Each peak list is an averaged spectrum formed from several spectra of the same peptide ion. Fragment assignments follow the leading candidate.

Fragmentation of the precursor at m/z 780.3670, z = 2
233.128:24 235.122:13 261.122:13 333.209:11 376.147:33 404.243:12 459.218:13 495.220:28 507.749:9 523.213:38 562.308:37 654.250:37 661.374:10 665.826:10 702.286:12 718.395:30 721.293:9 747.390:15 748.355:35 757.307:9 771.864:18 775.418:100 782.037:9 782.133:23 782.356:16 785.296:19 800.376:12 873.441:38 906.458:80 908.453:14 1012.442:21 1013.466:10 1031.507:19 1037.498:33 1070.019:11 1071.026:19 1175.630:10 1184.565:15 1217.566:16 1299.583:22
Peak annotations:
| m/z | ion |
|---|---|
| 333.209 | y3 +VSK |
| 404.243 | y4 +A |
| 562.308 | y6 +SA |
| 661.374 | y7 +V |
| 718.395 | y8 +G |
| 775.418 | y9 +G |
| 906.458 | y10 +M |
| 1037.498 | y11 +M |
| 1184.565 | y12 +F |
| 1299.583 | y13 +D |
| 261.122 | b2 +M[+15.9949]I |
| 376.147 | b3 +D |
| 523.213 | b4 +F |
| 654.250 | b5 +M |
| 785.296 | b6 +M |
| 459.218 | b4-CH4SO |
| 721.293 | b6-CH4SO |
| 233.128 | a2 |
| 495.220 | a4 |
| 748.355 | prec-CH4SO++ |
Interpretation: M[+15.9949]IDFMMGGVSAAVSK
Reliability: secure, 99%
Also possible: none
Modified residues: oxidation on M1 | Elemental formula: C66H110N16O21S3 | Intensity explained: 66% | Residues whose order the peaks leave open: M1-I2, S10-A11, V13-K15

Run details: The analysed material came from Zea mays. Which fragmentation method? CID.